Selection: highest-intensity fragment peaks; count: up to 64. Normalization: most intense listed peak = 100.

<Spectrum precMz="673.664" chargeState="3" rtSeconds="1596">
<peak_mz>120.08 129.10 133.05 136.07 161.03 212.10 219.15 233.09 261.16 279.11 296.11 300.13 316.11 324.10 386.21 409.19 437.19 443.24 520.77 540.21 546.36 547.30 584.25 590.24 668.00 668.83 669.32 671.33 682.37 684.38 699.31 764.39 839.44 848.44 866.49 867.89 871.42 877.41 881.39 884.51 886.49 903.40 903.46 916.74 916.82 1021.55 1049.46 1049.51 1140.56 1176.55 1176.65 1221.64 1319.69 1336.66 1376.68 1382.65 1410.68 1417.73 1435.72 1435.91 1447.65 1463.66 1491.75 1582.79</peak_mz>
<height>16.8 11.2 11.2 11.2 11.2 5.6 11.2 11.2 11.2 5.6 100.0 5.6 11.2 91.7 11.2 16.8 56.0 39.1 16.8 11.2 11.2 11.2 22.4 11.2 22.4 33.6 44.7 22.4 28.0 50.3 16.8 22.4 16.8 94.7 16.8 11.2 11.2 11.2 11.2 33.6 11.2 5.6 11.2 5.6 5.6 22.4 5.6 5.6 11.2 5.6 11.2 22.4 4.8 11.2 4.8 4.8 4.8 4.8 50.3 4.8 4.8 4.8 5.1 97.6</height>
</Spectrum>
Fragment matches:
y4+: 386.21
y5+: 443.24
y8+: 684.38
y11+: 1021.55
y13+: 1221.64
y14+: 1336.66
y14++: 668.83
y15+: 1435.72
y16+: 1582.79
y17++: 848.44
b2+: 324.10
b3+: 437.19
b4+: 584.25
b13+: 1463.66
y10-H2O+: 866.49
y15-H2O+: 1417.73
y17-H2O++: 839.44
a2+: 296.11
a3+: 409.19
internal LF: 261.16
internal DEA: 316.11
Possible identities:
#1 C[Carbamidomethyl]YLFVDEAHSIGALGPGGR | 99%
Molecular formula: C89H135N25O27S
Monoisotopic mass: 2017.9680 Da
Backbone bonds with an ion: 10 of 18
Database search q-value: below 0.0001
Neutral mass: 2017.970 Da

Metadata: Recorded for this sample: organism: Schwanniomyces etchellsii; strain: CECT 11406; material: yeast cells. Peptides were produced with trypsin as the protease. Data acquired on TripleTOF 6600+.